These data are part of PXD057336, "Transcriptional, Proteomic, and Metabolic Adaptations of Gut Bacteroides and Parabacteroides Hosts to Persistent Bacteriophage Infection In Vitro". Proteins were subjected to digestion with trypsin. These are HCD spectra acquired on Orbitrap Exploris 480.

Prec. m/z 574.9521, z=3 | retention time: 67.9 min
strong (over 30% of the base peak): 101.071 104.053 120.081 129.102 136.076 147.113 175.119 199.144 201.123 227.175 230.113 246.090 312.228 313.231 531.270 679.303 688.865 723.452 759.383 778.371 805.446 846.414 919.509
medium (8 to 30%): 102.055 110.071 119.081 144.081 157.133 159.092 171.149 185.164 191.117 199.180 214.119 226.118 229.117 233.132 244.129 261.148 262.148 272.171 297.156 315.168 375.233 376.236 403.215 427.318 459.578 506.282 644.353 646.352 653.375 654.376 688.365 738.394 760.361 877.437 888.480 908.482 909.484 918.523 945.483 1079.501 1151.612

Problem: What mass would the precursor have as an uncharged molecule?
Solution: It comes to 1721.834 Da, via (m/z − 1.00728) × 3.

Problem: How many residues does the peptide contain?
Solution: It contains 15 residues.

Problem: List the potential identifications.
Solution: ESHPDIVVSDIQMPR [0.99]

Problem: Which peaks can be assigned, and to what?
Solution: {"101.071": "imm(Q)", "102.055": "a1+", "104.053": "imm(M)", "110.071": "imm(H)", "175.119": "y1+", "272.171": "y2+", "312.228": "int(IVV)", "403.215": "y3+", "531.270": "y4+", "644.353": "y5+", "679.303": "b6+", "759.383": "y6+", "760.361": "b7-H2O+", "778.371": "b7+", "846.414": "y7+", "877.437": "b8+", "945.483": "y8+", "1079.501": "b10+"}

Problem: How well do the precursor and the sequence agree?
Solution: The mass error is -3.6 ppm, as the calculated m/z is 574.9542.

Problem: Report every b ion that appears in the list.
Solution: b6, b7, b8 and b10.

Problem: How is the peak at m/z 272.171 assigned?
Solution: The ion observed at m/z 272.171 is y2+. It represents the last 2 residues (PR), charge 1+.